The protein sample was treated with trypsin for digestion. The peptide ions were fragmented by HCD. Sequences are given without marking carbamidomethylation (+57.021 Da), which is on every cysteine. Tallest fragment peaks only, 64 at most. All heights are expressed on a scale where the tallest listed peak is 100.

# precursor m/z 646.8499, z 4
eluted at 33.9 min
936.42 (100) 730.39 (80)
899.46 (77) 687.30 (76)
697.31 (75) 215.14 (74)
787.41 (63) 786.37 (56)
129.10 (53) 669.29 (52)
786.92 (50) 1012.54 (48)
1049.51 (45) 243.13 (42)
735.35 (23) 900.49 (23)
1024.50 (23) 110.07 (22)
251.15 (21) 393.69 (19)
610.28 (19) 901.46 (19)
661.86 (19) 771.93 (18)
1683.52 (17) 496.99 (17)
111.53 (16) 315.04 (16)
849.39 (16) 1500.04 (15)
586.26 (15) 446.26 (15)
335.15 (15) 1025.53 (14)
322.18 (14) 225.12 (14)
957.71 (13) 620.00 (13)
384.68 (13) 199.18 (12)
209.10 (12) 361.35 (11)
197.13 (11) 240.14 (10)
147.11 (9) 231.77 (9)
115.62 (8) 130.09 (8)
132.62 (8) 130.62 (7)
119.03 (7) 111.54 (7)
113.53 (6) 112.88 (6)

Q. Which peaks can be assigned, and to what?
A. y13++ 730.39, b8 899.46, b6 687.30, y6 697.31, b7 786.37, y1-H2O 129.10, b6-H2O 669.29, y14++ 786.92, b9 1012.54, y9 1024.50, imm H 110.07, internal LH 251.15, b7++ 393.69, y5 610.28, y12++ 661.86, b14-H2O++ 771.93, b5 586.26, b6-H2O++ 335.15, internal LHA 322.18, b7-H2O++ 384.68, internal HA 209.10, y1 147.11, y1-NH3 130.09

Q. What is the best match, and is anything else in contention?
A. ERGDQTVLILHAKVAQKSYGNEK
Confidence in the match: 0.99
Runners-up: -

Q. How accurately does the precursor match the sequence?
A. The error is -2.5 ppm, given a calculated m/z of 646.8515.

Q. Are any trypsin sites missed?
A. 3, after R2, K13 and K17.

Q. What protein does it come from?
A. Recombining binding protein suppressor of hairless (RBPJ, Q06330), residues 42 to 64.

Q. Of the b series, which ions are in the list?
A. b5, b6, b7, b8 and b9.